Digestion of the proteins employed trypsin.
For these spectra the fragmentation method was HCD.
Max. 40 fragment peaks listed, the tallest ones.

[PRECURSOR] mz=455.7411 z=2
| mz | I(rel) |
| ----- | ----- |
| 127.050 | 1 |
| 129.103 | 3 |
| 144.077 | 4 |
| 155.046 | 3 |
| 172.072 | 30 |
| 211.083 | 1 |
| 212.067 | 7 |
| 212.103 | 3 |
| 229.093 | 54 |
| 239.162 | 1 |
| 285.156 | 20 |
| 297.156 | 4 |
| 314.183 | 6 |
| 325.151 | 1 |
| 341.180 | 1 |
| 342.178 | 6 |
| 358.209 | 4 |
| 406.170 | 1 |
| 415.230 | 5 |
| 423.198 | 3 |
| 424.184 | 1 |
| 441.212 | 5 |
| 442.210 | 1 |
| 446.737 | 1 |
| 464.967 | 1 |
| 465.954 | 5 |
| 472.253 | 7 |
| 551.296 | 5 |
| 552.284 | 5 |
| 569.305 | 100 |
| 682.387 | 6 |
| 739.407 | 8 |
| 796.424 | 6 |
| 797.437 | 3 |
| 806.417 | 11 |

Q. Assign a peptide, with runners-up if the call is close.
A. NGGLPGGPNK [0.99]

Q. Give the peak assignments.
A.
129.103 y1-H2O
144.077 a2
155.046 b2-NH3
172.072 b2
211.083 b3-H2O
212.067 b3-NH3
212.103 int PN
229.093 b3
285.156 y6^2+
314.183 a4
325.151 b4-NH3
341.180 y3-NH3
342.178 b4
358.209 y3
415.230 y4
423.198 int PGGPN
446.737 p-H2O^2+
472.253 y5
552.284 y6-NH3
569.305 y6
682.387 y7
739.407 y8

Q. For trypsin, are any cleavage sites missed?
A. No missed cleavages.

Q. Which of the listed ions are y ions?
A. y3, y4, y5, y6, y7 and y8.

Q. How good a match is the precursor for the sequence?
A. The error is +0.9 ppm, given a calculated m/z of 455.7407.

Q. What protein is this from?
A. Protein Largen (PRR16, Q569H4), residues 156 to 165.